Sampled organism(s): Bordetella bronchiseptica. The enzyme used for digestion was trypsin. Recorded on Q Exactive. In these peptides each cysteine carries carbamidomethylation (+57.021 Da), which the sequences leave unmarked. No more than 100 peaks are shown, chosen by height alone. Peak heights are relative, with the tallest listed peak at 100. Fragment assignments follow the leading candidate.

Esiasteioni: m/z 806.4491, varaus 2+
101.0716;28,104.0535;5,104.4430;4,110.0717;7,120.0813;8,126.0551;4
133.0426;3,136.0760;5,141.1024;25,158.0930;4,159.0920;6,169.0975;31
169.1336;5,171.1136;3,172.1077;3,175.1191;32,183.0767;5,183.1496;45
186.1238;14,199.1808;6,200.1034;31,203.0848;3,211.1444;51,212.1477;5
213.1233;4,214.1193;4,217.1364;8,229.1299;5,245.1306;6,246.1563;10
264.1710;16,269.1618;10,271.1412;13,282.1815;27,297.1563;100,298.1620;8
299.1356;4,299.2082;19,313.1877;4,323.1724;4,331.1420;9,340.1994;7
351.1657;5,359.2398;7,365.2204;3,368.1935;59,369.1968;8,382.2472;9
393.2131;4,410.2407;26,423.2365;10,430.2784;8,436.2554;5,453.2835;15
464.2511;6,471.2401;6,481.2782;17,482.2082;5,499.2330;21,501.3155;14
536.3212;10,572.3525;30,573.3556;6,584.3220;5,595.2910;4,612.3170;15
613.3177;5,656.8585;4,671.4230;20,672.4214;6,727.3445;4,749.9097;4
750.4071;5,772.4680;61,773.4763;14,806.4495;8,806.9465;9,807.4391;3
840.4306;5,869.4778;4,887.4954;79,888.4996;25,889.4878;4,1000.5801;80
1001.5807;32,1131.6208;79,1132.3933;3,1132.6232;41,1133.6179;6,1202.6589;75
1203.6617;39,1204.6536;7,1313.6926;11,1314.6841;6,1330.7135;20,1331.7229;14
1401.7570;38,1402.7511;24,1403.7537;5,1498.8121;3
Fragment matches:
immonium Q	101.0716
immonium M	104.0535
internal-PA-CO	141.1024
y1-NH3	158.0930
internal-PA	169.0975
internal-VA	171.1136
internal-AQ-CO	172.1077
y1	175.1191
a2	183.1496
internal-AQ	200.1034
internal-AM	203.0848
b2	211.1444
b2 M+1	212.1477
internal-AAA	214.1193
internal-ML-CO	217.1364
y2-NH3	229.1299
internal-ML	245.1306
y2	246.1563
b3-H2O	264.1710
internal-AQA	271.1412
b3	282.1815
internal-PAQ	297.1563
internal-PAQ M+1	298.1620
internal-VAAA	313.1877
internal-QAM	331.1420
y3	359.2398
internal-PAQA	368.1935
internal-PAQA M+1	369.1968
a4	382.2472
b4-NH3	393.2131
b4	410.2407
y4	430.2784
a5	453.2835
b5-NH3	464.2511
b5	481.2782
internal-PAQAM	499.2330
y5	501.3155
y6	572.3525
y6 M+1	573.3556
a6	584.3220
b6-NH3	595.2910
b6	612.3170
b6 M+1	613.3177
y13-H2O++	656.8585
y7	671.4230
y7 M+1	672.4214
y15++	749.9097
y15++ M+1	750.4071
y8	772.4680
y8 M+1	773.4763
precursor++	806.4495
precursor++ M+1	806.9465
b8	840.4306
y9-H2O	869.4778
y9	887.4954
y9 M+1	888.4996
y10	1000.5801
y10 M+1	1001.5807
y11	1131.6208
y11 M+1	1132.6232
y11 M+2	1133.6179
y12	1202.6589
y12 M+1	1203.6617
y13-NH3	1313.6926
y13	1330.7135
y13 M+1	1331.7229
y14	1401.7570
y14 M+1	1402.7511
y14 M+2	1403.7537
y15	1498.8121
Likeliest peptide: LPAQAMLDTVAAAIAR (near certain, 99%)
Calculated monoisotopic mass: 1610.8814 Da | Precursor mass error: +1.4 ppm | Matched intensity: 89% | Backbone bonds with an ion: 15 of 15 | Protein: Phenylalanine--tRNA ligase beta subunit (pheT, Q7WKR4) | Location: 720-735 | Measured neutral mass: 1610.884 Da